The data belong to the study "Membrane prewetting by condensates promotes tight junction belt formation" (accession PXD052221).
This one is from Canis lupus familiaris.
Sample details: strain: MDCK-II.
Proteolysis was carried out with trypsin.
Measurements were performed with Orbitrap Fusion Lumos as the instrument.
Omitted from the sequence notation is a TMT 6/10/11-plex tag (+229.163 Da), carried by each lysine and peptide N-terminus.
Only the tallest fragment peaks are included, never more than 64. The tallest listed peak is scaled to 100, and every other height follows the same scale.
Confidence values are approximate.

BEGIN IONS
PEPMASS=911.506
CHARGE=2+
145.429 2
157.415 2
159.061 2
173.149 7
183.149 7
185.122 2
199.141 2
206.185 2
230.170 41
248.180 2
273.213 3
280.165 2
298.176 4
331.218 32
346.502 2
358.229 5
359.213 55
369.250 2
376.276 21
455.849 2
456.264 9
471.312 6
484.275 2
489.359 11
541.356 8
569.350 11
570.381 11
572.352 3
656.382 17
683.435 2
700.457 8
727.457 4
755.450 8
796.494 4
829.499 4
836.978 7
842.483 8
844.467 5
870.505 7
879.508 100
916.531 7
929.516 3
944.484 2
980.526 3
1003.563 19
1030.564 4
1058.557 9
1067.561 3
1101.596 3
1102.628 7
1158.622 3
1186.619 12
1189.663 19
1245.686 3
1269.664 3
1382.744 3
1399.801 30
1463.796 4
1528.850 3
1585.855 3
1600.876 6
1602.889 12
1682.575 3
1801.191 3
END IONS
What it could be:
* EPISVSSEQM[+15.9949]LK	very strong, 99%
Formula: C73[13C]8H138N16[15N]2O26S
Theoretical neutral mass: 1820.9959 Da
Matched intensity: 79%
Backbone bonds with an ion: 11 of 11
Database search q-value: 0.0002
From protein: Carbonic anhydrase (CA2, A0A8C0MM32)
Position in protein: 251-262
Protein's organism: Canis lupus
Residues whose order the peaks leave open: none
Identified fragments:
- y1, 376.276
- y2, 489.359
- y6, 980.526
- y7, 1067.561
- y11, 1463.796
- b1, 359.213
- b2, 456.264
- b3, 569.350
- b4, 656.382
- b5, 755.450
- b6, 842.483
- b7, 929.516
- b8, 1058.557
- b9, 1186.619
- y4-CH4SO, 700.457
- y5-CH4SO, 829.499
- y6-CH4SO, 916.531
- y7-CH4SO, 1003.563
- y8-CH4SO, 1102.628
- y9-CH4SO, 1189.663
- y11-CH4SO, 1399.801
- b11-CH4SO, 1382.744
- a1, 331.218
- a3, 541.356
- a5, 727.457
- a8, 1030.564
- a9, 1158.622
- precursor-CH4SO++, 879.508
- int(PIS-H2O), 280.165
- int(PIS), 298.176
- int(PISVS), 484.275
- intact tag, 230.170